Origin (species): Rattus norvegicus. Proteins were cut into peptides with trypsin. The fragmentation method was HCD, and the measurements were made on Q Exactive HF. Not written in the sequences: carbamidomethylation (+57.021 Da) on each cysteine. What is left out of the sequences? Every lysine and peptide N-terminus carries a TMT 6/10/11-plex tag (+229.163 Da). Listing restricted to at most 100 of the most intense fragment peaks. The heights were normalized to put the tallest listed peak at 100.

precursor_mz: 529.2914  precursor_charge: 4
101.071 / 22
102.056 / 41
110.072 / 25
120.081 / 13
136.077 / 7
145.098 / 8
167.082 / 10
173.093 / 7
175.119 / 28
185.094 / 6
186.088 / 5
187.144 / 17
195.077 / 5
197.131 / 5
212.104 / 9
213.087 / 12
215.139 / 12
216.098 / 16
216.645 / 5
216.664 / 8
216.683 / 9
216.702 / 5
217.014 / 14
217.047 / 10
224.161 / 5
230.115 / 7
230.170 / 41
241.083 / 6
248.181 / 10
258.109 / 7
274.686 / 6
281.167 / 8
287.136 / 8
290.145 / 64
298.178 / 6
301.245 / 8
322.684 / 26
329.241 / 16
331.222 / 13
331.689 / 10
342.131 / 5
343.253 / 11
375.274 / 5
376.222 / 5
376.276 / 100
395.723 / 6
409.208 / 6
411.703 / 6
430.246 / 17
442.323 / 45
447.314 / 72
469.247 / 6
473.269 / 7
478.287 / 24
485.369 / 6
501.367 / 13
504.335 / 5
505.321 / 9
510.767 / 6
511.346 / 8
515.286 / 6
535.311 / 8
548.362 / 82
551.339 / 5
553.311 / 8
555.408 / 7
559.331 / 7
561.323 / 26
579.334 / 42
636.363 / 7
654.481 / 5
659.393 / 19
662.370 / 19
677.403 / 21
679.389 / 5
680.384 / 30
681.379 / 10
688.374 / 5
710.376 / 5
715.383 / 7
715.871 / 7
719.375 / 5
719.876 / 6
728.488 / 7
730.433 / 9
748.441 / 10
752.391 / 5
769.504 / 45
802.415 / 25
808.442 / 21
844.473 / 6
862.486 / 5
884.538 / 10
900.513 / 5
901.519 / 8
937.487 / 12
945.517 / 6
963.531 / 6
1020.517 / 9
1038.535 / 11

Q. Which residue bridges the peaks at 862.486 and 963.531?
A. A difference of 101.045 is observed; it matches threonine (T), residue mass 101.048.

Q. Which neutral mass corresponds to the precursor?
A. (m/z − 1.00728) × 4 = 2113.136 Da.

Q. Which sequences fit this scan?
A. TFTTQETITNAETAK
Certainty: near certain

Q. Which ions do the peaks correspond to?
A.
376.276	y1
447.314	y2
224.161	y2^2
548.362	y3
274.686	y3^2
677.403	y4
748.441	y5
862.486	y6
963.531	y7
331.222	b1
478.287	b2
579.334	b3
680.384	b4
808.442	b5
937.487	b6
1038.535	b7
659.393	y4-H2O
730.433	y5-H2O
844.473	y6-H2O
945.517	y7-H2O
473.269	y7-H2O^2
561.323	b3-H2O
662.370	b4-H2O
1020.517	b7-H2O
551.339	a3
145.098	int(TA-CO)
173.093	int(TA)
186.088	int(NA)
187.144	int(TI-CO)
197.131	int(TI-H2O)
212.104	int(TQ-H2O)
215.139	int(TI)
216.098	int(TN)
230.115	int(TQ)
258.109	int(QE)
287.136	int(TNA)
101.071	Imm-Q
102.056	Imm-E
120.081	Imm-F
230.170	whole tag